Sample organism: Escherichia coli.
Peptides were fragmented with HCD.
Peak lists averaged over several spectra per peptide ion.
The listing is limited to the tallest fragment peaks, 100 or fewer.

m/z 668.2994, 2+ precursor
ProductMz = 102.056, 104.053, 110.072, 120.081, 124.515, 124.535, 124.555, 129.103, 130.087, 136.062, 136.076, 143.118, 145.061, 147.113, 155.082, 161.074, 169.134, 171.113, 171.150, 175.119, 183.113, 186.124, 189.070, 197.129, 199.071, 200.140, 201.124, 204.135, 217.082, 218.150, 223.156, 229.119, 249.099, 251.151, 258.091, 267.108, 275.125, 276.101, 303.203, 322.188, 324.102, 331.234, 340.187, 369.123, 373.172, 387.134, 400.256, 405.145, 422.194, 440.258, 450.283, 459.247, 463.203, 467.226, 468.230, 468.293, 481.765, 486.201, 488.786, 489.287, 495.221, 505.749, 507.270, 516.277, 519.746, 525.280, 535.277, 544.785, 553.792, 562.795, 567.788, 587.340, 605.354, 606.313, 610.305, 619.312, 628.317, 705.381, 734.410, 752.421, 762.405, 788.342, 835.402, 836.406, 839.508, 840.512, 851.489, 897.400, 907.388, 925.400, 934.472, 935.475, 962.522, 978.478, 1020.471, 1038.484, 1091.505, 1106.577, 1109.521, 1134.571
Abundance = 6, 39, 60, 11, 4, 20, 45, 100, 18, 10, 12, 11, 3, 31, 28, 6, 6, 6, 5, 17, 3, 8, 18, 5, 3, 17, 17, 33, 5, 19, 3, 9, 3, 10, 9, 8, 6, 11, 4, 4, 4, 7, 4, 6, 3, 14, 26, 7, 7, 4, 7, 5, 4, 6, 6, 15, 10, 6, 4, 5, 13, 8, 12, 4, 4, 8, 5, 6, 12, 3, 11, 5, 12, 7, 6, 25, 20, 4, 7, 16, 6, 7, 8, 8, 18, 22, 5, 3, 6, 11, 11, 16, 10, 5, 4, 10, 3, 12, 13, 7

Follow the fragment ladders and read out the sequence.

The precursor at m/z 668.2994 with charge 2+ has a neutral mass of 1334.584 Da.

Starting from water plus a proton (19.018), the y series reads from the C-terminus:
y1 147.113: +128.095 = K
y2 218.150: +71.037 = A
y3 331.234: +113.084 = L/I
y4 468.293: +137.059 = H
y5 605.354: +137.061 = H
y6 752.421: +147.067 = F
y7 851.489: +99.068 = V
Last y ion to MH+: 484.10 = a gap that this step does not resolve

From these steps alone: [484.10 Da]VFHHLAK. L = Leu or Ile.

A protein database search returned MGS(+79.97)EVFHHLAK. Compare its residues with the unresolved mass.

484.10: MGS(+79.97)E, 484.103 by calculation
The peptide's calculated mass is 1334.584 Da.

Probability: 0.99
Fragment matches: y1 +K = 147.11; y2 +A = 218.15; y3 +L = 331.23; y4 +H = 468.29; y5 +H = 605.35; y6 +F = 752.42; y7 +V = 851.49; b2 +MG = 189.07; y1-H2O = 129.10; y1-NH3 = 130.09; y2-H2O = 200.14; y2-NH3 = 201.12; y4-H2O = 450.28; y8-H2O = 962.52; y8-H2O^2+ = 481.77; y9-H3PO4^2+ = 525.28; y10-H3PO4 = 1106.58; y10-H3PO4^2+ = 553.79; b3-H3PO4 = 258.09; b4-H3PO4 = 387.13; b5-H3PO4 = 486.20; b8-H3PO4 = 907.39; b9-H3PO4 = 1020.47; b10-H3PO4 = 1091.51; a2 = 161.07; parent-H3PO4^2+ = 619.31; internal HLA = 322.19; internal FHH = 422.19; internal HHLA = 459.25; internal FHHL = 535.28; Imm-E = 102.06; Imm-M = 104.05; Imm-H = 110.07; Imm-F = 120.08